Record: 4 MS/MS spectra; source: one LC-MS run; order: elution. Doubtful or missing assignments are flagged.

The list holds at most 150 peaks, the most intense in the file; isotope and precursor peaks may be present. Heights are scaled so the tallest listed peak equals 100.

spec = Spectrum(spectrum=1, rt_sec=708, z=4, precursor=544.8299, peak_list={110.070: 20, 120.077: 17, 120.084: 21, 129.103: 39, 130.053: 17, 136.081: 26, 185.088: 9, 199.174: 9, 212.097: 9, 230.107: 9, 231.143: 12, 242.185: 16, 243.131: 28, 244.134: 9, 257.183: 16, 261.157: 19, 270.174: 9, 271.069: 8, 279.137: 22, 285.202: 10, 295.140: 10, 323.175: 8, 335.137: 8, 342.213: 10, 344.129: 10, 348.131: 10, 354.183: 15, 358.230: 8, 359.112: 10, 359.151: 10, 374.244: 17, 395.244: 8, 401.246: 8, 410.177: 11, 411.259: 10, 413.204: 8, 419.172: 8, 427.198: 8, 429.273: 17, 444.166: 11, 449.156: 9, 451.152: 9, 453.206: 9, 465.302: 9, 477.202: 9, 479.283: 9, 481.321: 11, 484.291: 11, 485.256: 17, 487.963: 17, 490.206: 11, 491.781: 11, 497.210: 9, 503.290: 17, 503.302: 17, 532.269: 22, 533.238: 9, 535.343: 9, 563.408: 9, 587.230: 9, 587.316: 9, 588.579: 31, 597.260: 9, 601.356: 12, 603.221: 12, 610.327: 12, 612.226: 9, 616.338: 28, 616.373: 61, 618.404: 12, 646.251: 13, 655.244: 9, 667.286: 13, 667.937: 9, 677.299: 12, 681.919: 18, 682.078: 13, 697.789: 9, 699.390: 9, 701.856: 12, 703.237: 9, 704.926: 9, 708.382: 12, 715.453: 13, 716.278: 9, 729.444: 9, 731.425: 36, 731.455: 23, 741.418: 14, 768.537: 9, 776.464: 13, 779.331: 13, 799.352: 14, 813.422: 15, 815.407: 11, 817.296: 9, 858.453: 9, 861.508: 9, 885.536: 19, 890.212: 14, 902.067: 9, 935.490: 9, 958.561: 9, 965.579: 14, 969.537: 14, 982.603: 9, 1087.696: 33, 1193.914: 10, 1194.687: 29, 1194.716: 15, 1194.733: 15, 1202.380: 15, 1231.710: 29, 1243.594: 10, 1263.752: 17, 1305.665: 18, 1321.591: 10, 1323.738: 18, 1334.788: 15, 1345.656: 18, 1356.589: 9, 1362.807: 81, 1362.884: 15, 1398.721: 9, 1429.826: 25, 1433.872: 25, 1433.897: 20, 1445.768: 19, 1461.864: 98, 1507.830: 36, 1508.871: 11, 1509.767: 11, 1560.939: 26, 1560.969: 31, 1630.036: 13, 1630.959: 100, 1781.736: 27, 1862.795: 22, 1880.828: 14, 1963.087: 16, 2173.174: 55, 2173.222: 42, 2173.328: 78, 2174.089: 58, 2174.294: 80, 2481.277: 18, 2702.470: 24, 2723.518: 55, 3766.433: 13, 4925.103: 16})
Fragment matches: 261.157 y2 +KN | 374.244 y3 +I | 503.290 y4 +E | 616.373 y5 +I | 715.453 y6 +V | 358.230 y6²⁺ | 885.536 y8 +AV | 982.603 y9 +P | 491.781 y9²⁺ | 484.291 b8²⁺ | 1194.716 b10 +NI | 1362.807 b12 +PA | 681.919 b12²⁺ | 1461.864 b13 +V | 731.425 b13²⁺ | 487.963 b13³⁺ | 1560.939 b14 +V | 902.067 b16²⁺ +IE | 958.561 b17²⁺ +I | 682.078 b18³⁺ +K | 485.256 y4-H2O | 243.131 y4-H2O²⁺ | 965.579 y9-NH3 | 411.259 b7-NH3²⁺ | 1433.872 a13
Potential peptides: {"KPRRTKAENIPAVVIEIKN": 0.99}
Calculated mass: 2175.2852 Da | Error: +2.4 ppm | Cleavages seen: 10 of 18 | Organism: Homo sapiens

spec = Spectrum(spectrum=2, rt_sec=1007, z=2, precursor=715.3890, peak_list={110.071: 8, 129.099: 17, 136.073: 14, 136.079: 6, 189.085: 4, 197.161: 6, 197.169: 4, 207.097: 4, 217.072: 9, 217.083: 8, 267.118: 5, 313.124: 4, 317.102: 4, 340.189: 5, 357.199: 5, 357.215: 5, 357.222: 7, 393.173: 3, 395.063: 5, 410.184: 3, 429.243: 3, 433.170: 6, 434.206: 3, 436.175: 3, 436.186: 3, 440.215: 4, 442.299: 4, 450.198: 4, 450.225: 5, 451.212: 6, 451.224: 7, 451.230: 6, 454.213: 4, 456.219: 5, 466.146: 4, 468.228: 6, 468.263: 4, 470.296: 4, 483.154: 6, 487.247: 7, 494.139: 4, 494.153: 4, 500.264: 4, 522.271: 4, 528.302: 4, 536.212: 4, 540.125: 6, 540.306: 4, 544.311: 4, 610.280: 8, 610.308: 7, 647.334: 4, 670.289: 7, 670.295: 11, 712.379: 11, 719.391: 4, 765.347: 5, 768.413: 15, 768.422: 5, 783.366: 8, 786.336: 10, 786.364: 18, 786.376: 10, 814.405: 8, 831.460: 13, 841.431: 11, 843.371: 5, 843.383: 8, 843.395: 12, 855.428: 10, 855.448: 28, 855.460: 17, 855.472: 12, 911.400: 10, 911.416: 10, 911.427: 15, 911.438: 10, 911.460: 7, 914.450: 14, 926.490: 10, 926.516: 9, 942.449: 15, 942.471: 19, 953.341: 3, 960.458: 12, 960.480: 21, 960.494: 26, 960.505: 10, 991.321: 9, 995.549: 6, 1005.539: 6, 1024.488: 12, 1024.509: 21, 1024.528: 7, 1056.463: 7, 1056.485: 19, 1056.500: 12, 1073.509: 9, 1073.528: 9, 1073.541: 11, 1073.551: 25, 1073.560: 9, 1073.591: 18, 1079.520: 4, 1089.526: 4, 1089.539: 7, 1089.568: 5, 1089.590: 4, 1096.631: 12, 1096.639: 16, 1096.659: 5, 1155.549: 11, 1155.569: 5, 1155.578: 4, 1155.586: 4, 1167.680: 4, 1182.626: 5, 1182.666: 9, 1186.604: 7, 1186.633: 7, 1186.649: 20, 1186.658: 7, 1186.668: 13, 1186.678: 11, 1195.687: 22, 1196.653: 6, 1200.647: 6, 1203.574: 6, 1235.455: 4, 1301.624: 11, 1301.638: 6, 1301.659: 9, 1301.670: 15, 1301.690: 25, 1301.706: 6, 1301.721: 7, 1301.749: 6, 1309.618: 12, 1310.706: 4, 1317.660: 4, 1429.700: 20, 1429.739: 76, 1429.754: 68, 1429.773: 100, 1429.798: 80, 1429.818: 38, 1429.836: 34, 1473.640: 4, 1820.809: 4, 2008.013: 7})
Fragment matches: 831.460 y8 | 960.480 y9 +E | 1073.560 y10 +L | 1186.649 y11 +I | 1301.670 y12 +D | 357.222 b3 +KDI | 470.296 b4 +L | 1096.631 b10 | 1195.687 b11 +V | 1310.706 b12 +D | 217.083 y2-H2O | 814.405 y8-NH3 | 942.471 y9-H2O | 340.189 b3-NH3 | 540.306 b10-NH3²⁺ | 647.334 b12-NH3²⁺ | 442.299 a4 | 1167.680 a11 | 1429.773 p
Potential peptides: {"KDILEQARAAVDT": 0.90}
Calculated mass: 1428.7573 Da | Error: +4.3 ppm | Cleavages seen: 8 of 12 | Organism: Homo sapiens

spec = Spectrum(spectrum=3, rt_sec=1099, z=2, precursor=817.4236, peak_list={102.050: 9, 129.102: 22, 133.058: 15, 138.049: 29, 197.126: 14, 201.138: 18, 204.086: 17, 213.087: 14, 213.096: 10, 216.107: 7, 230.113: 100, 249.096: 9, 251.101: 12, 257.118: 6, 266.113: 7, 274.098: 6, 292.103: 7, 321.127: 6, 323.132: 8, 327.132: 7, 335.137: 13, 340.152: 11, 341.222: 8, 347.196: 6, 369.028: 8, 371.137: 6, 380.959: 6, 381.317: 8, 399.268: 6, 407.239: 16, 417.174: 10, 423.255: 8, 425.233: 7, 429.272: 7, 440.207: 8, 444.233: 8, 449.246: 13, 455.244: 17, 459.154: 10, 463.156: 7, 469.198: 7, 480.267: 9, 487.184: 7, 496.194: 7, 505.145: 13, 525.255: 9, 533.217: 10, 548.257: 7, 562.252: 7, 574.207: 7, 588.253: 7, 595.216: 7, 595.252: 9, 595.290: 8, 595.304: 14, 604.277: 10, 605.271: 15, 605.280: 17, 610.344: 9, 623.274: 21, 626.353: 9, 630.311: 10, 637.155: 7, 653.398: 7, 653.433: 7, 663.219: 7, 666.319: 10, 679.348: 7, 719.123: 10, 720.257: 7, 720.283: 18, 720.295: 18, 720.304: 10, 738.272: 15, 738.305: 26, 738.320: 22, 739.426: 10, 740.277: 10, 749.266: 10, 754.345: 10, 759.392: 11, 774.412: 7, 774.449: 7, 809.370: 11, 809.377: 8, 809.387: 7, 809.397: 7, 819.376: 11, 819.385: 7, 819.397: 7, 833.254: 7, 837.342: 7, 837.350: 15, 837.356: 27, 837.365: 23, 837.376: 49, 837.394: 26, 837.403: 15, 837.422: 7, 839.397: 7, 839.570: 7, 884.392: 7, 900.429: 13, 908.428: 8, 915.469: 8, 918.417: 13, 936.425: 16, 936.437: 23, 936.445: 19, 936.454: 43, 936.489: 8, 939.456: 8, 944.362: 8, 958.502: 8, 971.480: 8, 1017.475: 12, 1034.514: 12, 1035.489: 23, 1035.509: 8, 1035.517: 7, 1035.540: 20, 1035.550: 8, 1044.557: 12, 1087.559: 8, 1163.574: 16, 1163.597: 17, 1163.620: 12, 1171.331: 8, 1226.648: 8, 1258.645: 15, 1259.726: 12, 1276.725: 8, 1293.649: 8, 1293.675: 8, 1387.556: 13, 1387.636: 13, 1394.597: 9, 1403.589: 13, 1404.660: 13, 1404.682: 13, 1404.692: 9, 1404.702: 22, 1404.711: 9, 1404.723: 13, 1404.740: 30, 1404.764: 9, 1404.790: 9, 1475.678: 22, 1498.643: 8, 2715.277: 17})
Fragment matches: 133.058 y1 +N | 230.113 y2 +P | 623.274 b5 | 738.305 b6 +D | 837.376 b7 +V | 936.445 b8 +V | 1035.489 b9 +V | 1163.574 b10 +Q | 1404.711 b12 +LQ | 213.087 y2-NH3 | 340.152 b3-NH3 | 469.198 b4-NH3 | 605.271 b5-H2O | 720.295 b6-H2O | 819.376 b7-H2O | 918.417 b8-H2O | 1258.645 b11-H2O | 630.311 b11-NH3²⁺ | 595.290 a5 | 809.377 a7 | 341.222 int. VQL
Potential peptides: {"EINEHDVVVQLQPN": 0.99}
Calculated mass: 1632.8107 Da | Error: +13.4 ppm | Cleavages seen: 8 of 13 | Organism: Homo sapiens

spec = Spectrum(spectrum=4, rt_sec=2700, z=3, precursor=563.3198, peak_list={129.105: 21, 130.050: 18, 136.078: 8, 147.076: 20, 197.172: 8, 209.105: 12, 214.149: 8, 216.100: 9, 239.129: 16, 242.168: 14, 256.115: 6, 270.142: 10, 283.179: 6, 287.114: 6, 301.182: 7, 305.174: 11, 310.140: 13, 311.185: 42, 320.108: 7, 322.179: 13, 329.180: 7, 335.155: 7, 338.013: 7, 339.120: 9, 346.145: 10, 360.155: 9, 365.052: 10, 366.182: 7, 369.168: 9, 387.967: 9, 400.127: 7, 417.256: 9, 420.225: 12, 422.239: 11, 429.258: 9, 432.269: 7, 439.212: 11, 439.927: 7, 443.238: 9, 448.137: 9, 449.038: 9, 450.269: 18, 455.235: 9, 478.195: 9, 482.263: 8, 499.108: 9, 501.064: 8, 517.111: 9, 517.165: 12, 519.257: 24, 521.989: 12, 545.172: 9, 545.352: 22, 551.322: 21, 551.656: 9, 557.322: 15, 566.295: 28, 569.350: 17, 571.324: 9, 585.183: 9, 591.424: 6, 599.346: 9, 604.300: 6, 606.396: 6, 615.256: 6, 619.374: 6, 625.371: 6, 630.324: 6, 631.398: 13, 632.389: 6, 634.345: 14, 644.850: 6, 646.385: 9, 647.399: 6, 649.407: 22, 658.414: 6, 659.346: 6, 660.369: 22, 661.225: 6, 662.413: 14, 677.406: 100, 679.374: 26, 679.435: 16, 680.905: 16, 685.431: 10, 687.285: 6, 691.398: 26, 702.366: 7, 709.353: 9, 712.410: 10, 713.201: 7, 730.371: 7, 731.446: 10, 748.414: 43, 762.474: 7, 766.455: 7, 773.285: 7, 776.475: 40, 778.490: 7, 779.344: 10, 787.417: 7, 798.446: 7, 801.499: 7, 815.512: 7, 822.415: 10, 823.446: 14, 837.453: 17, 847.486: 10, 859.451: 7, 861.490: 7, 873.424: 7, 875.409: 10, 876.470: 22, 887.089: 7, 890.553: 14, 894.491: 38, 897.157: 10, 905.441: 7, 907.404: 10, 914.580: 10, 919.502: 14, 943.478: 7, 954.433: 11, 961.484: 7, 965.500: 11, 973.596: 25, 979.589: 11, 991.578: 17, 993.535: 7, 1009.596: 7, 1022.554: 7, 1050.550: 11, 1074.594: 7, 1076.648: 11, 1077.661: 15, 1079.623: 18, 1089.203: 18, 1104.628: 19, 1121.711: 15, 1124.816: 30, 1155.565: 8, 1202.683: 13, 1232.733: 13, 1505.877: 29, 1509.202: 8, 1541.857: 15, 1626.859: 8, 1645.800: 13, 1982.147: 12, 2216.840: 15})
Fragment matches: nothing assigned
Potential peptides: no reliable match

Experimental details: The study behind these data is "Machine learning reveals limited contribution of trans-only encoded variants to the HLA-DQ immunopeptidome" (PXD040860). The sample comes from Homo sapiens. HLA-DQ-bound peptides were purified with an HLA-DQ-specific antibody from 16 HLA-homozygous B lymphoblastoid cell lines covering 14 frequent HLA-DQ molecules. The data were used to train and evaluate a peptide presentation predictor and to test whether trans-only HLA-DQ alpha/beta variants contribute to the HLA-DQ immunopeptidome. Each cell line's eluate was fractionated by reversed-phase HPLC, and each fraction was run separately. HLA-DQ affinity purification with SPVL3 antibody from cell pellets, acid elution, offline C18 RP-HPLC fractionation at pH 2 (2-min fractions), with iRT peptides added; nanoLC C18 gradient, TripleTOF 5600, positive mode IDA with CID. Conditions of this sample: run type: fraction series; strain: IHW09013; material: HLA-homozygous B lymphoblastoid cells; medium: RPMI with 15% fetal bovine serum and sodium pyruvate; extract: HLA-DQ-bound peptides (SPVL3 antibody affinity eluate); fraction: RP-HPLC fraction 20. Enzyme field: none; sample not digested. Data were collected on TripleTOF 5600.